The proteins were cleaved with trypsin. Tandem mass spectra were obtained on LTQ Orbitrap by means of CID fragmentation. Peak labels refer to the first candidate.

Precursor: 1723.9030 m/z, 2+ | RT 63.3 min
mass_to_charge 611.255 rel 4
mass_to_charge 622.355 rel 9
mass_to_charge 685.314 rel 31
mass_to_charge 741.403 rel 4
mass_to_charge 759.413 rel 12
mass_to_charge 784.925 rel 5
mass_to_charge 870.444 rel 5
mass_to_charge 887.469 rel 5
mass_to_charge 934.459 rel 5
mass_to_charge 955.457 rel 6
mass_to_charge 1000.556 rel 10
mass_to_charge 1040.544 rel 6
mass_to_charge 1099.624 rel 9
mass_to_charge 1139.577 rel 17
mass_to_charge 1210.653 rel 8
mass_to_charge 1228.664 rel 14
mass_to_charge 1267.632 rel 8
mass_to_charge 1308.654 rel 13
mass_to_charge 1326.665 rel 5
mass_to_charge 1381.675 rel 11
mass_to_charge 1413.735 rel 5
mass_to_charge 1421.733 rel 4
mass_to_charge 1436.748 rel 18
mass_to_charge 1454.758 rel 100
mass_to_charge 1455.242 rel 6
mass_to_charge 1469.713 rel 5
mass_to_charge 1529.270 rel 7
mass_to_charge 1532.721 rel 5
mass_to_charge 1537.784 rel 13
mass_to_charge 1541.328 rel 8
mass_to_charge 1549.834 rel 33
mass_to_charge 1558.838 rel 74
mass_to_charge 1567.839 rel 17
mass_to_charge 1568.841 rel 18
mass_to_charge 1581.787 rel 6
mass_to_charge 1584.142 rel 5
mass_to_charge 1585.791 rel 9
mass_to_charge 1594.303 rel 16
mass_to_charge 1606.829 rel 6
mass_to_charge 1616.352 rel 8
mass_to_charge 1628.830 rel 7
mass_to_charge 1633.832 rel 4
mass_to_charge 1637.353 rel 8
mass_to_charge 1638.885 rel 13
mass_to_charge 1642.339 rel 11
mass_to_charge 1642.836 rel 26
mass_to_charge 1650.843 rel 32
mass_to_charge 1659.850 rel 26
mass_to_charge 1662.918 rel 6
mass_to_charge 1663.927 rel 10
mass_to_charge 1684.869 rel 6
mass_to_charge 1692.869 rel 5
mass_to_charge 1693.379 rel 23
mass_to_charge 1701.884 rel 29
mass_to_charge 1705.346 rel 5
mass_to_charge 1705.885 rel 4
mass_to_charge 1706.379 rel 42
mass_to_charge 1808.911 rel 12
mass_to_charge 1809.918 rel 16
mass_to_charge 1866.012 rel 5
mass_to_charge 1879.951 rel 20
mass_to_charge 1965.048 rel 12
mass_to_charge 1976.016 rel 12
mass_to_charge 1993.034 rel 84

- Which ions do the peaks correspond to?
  {"y5": 622.355, "y6": 759.413, "y7": 887.469, "y8": 1000.556, "y9": 1099.624, "y10": 1228.664, "y12": 1454.758, "y13": 1567.839, "y14": 1638.885, "y16": 1866.012, "y29²⁺": 1558.838, "y30²⁺": 1616.352, "b9": 955.457, "b11": 1139.577, "b13": 1267.632, "b14": 1381.675, "b16": 1581.787, "b18": 1808.911, "b19": 1879.951, "b20": 1993.034, "b30²⁺": 1594.303, "b31²⁺": 1650.843, "y6-H2O": 741.403, "y7-NH3": 870.444, "y10-H2O": 1210.653, "y12-H2O": 1436.748, "y13-H2O": 1549.834, "b20-NH3": 1976.016, "b28-NH3²⁺": 1455.242, "b30-NH3²⁺": 1585.791, "b31-NH3²⁺": 1642.339, "a20": 1965.048, "y13 M+1": 1568.841, "b31-NH3²⁺ M+1": 1642.836, "b18 M+1": 1809.918}

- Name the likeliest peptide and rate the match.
  TNDRPSIGNLAGANSLLNALPEEVIQHTFNLK
Conf.: high
Other contenders: none close

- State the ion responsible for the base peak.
  The annotation at m/z 1454.758 is y12, which stands for the last 12 residues (PEEVIQHTFNLK), charge 1+.

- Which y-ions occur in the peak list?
  y5, y6, y7, y8, y9, y10, y12, y13, y14, y16, y29 and y30.